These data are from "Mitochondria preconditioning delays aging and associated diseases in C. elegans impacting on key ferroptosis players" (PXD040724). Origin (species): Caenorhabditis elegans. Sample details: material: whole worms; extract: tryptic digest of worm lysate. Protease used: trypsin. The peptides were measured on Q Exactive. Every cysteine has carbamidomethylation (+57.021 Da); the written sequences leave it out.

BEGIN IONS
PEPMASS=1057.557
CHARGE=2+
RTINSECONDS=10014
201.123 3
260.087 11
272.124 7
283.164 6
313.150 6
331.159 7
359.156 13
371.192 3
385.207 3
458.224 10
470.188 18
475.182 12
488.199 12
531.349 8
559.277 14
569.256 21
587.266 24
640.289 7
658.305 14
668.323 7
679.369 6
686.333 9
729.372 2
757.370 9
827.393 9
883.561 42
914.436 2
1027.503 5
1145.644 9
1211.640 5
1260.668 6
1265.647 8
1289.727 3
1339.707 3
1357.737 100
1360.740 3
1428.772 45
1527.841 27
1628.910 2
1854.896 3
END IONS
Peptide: EVSDGVVAPDFDPAALSLLAK - high, 90%
Modified residues: none
Monoisotopic mass: 2113.0943 Da
From protein: Bifunctional purine biosynthesis protein ATIC (atic-1, Q95QQ4)
Location: 338-358
Species: Caenorhabditis elegans
Residues the ladder does not order: E1-G5, F11-D12, P13-L16, S17-K21
Fragment matches: 201.123 is a2, 260.087 is internal-SDG, 272.124 is internal-DGV, 359.156 is internal-VSDG, 371.192 is internal-DGVV, 470.188 is b5-H2O, 475.182 is internal-PDFD, 488.199 is b5, 531.349 is y5, 569.256 is b6-H2O, 587.266 is b6, 668.323 is b7-H2O, 679.369 is y13++, 686.333 is b7, 729.372 is a8, 757.370 is b8, 883.561 is y9, 1145.644 is y11, 1260.668 is y12, 1357.737 is y13, 1428.772 is y14, 1527.841 is y15